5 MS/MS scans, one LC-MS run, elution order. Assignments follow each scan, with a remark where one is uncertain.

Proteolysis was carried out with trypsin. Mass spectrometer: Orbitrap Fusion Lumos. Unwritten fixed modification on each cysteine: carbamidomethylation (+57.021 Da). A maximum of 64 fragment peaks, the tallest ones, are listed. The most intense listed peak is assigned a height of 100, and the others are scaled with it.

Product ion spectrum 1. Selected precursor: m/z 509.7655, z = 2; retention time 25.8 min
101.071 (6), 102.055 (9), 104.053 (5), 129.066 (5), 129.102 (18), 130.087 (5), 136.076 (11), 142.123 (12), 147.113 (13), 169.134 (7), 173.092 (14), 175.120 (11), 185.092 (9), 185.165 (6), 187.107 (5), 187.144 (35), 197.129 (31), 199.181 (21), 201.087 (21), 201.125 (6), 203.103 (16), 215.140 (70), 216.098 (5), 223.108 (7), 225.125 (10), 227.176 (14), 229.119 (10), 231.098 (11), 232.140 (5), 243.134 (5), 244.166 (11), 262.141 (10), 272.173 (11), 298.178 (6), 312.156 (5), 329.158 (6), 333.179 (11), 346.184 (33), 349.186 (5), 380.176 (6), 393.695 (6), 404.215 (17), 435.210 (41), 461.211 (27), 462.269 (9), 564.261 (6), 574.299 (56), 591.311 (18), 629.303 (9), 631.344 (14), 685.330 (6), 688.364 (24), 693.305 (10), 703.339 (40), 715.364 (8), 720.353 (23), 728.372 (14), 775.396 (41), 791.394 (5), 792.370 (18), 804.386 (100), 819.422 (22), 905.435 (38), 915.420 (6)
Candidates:
1. LTTELN(+0.98)NGR, probability 0.98
PTMs: deamidation on N6 | Elemental formula: C41H71N13O17 | Theoretical neutral mass: 1017.5091 Da | Order not shown by the fragments: none
What each peak is: 804.386 y7, 215.140 b2, 574.299 y5, 703.339 y6, 905.435 y8, 187.144 a2, 346.184 y3, 197.129 b2-H2O, 461.211 y4, 203.103 internal TT, 231.098 internal TE, 175.120 y1, 229.119 internal LN(+0.98), 225.125 internal EL-H2O, 102.055 E immonium, 185.092 internal TT-H2O, 201.125 internal LN(+0.98)-CO, 393.695 y7-H2O++, 685.330 y6-H2O, 298.178 b3-H2O, 329.158 y3-NH3, 243.134 internal EL, 232.140 y2

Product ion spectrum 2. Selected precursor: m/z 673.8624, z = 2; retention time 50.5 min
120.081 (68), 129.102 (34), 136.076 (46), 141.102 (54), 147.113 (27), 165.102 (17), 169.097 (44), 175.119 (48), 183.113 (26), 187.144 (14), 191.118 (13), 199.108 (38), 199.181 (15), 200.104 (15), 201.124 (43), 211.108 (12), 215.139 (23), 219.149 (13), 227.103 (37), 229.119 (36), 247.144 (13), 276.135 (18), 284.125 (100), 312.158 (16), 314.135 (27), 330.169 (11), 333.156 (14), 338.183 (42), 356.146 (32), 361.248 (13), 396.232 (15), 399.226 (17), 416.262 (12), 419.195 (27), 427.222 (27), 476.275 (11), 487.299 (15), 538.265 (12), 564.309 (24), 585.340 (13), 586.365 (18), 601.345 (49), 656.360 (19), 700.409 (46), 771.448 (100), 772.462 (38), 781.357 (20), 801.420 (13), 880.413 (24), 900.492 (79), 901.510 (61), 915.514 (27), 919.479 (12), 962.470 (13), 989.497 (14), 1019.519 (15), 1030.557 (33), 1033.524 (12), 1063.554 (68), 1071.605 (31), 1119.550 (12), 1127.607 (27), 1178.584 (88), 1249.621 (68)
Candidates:
1. FAPEEVSAQVLR selected as M+1, probability 0.99
PTMs: none | Elemental formula: C60H96N16O19 | Theoretical neutral mass: 1344.7038 Da | Order not shown by the fragments: F1-A2, V6-S7, A8-L11
What each peak is: 120.081 F immonium, 901.510 y8, 175.119 y1, 772.462 y7, 1030.557 y9, 1127.607 y10, 564.309 y10++, 656.360 y6-NH3, 586.365 y5, 191.118 a2

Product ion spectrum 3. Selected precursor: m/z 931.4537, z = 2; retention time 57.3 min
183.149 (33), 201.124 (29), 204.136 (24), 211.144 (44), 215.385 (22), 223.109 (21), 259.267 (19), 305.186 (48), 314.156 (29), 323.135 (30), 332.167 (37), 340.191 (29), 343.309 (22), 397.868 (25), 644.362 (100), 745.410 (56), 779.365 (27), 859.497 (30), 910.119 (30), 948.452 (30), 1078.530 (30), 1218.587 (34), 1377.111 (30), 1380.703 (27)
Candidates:
1. ISMMATM(+15.99)GYITPEITGK selected as M+2, probability 0.85
2. something unlisted, probability 0.15
PTMs: oxidation on M7 | Elemental formula: C80H134N18O26S3 | Theoretical neutral mass: 1858.8879 Da | Order not shown by the fragments: I1-S2, M4-I10, P12-I14, G16-K17
What each peak is: 644.362 y6, 745.410 y7, 305.186 y3, 332.167 b3, 201.124 b2, 314.156 b3-H2O, 340.191 internal PEI, 1380.703 y13-NH3, 204.136 y2

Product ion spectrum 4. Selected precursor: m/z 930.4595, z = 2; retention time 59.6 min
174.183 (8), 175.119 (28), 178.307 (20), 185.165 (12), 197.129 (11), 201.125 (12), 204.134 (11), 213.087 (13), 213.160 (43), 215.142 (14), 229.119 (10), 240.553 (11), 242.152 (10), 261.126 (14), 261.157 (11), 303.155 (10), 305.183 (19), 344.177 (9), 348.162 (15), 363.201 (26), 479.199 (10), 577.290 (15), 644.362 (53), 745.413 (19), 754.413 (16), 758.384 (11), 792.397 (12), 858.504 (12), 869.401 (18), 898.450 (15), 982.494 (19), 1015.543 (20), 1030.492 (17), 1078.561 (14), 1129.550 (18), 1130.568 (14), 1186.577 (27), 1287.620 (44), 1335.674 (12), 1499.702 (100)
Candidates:
1. ISM(+15.99)MATMGYITPEITGK, probability 0.75
2. ISMM(+15.99)ATMGYITPEITGK, probability 0.20
3. ISMMATM(+15.99)GYITPEITGK, probability 0.05
The doubt is over which residue is modified.
What each peak is for the leading candidate: 644.362 y6, 305.183 y3, 745.413 y7, 348.162 b3, 898.450 p-CH4SO++, 1078.561 y10, 858.504 y8, 201.125 b2, 204.134 y2, 479.199 b4

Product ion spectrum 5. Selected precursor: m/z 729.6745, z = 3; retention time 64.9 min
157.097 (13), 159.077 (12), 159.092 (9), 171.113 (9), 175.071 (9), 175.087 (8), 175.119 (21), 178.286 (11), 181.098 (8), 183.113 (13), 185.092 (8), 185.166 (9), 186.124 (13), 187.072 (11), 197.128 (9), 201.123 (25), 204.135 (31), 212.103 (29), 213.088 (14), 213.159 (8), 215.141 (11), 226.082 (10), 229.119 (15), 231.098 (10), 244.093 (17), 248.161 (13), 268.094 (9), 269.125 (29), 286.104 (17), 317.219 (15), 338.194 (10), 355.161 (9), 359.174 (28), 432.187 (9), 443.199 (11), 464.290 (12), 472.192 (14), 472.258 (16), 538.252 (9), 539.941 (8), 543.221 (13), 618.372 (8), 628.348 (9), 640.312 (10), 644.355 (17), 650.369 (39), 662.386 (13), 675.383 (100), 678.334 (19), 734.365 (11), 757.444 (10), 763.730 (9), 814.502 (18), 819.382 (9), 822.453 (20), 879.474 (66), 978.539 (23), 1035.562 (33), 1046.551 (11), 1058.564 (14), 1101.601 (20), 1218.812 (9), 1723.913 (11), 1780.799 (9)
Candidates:
1. DSTESAEPGN(+0.98)YGVGFPNFLGK, probability 0.70
2. DSTESAEPGNYGVGFPNFLGK selected as M+1, probability 0.20
The 1 Da shift has two readings: isotope or deamidation.
What each peak is for the leading candidate: 675.383 y6, 879.474 y8, 1035.562 y10, 204.135 y2, 359.174 internal FPN, 978.539 y9, 822.453 y7, 286.104 b3-H2O, 472.258 internal PNFL, 317.219 y3, 186.124 y2-H2O, 464.290 y4, 734.365 y14++, 338.194 y6++, 175.071 a2, 355.161 internal AEPG